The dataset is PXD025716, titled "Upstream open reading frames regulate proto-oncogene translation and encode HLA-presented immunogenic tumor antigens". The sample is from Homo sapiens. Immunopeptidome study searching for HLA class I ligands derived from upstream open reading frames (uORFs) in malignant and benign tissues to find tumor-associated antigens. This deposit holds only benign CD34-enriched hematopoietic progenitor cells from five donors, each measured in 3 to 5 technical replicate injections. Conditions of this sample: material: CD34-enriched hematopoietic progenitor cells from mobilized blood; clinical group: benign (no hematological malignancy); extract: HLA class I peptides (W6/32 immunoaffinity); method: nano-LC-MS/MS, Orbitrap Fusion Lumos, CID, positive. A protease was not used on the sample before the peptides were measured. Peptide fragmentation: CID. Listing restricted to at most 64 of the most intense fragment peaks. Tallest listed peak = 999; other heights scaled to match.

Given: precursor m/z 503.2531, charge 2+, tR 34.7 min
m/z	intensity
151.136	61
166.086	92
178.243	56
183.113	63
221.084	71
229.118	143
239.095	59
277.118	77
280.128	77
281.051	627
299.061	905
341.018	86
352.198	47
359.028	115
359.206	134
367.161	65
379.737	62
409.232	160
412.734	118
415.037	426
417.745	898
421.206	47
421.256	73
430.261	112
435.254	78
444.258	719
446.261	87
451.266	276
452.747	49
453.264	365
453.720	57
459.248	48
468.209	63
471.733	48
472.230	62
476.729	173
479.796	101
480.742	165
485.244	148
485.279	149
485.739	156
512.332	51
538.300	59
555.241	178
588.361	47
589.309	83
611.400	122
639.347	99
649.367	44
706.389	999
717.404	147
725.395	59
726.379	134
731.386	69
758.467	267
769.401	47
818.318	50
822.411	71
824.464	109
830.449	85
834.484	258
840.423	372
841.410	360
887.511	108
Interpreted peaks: y1 (166.086), y2 (280.128), y3 (367.161), y4 (468.209), y5 (555.241), b3 (352.198), b4 (451.266), b5 (538.300), b6 (639.347), b7 (726.379), b8 (840.423), b8-H2O (822.411)
Suggested sequence: THIVSTSNF [90%]
Cleavages seen: 6 of 8
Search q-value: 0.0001
Precursor neutral mass: 1004.492 Da
Another precursor seems to contribute: GLKGRVFEV, charge 2, m/z 502.80; its peaks: b5 (512.332), b6 (611.400), y5 (649.367), y6 (706.389), b7 (758.467), y7 (834.484), b8 (887.511)